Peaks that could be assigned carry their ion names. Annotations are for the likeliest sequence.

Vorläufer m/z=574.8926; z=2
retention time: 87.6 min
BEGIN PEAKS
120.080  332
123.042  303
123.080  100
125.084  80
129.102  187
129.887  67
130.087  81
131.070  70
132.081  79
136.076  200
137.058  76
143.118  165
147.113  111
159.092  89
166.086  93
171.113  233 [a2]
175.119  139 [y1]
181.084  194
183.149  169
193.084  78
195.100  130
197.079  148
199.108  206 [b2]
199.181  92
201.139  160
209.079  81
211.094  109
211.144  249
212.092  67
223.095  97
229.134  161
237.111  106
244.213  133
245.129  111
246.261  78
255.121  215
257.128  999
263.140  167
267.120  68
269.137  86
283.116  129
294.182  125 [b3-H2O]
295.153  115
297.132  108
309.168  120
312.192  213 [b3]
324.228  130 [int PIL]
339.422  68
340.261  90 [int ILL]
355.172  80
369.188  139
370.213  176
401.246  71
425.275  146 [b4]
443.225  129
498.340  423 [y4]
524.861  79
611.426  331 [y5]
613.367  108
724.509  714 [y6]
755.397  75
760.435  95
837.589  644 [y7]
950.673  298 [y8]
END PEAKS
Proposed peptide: TPILLIPLLR (0.99)
Calculated mass: 1147.7693 Da; Error: +1.2 ppm; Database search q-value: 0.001; From protein: Ran binding protein, putative (EHI_010370, C4LYT4); Species: Entamoeba histolytica; Neutral mass: 1147.771 Da; Order not shown by the fragments: T1-P2, P7-L9

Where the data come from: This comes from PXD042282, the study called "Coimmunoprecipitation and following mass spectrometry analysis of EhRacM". The sample material stems from Entamoeba histolytica HM-1:IMSS. The sample: strain: HM-1:IMSS; material: trophozoites; genotype: HA-EhRacM overexpression; treatment: DSP crosslinking; medium: BIS medium; extract: anti-HA co-immunoprecipitation eluate. Proteolysis: trypsin. Instrument | Orbitrap Fusion Lumos.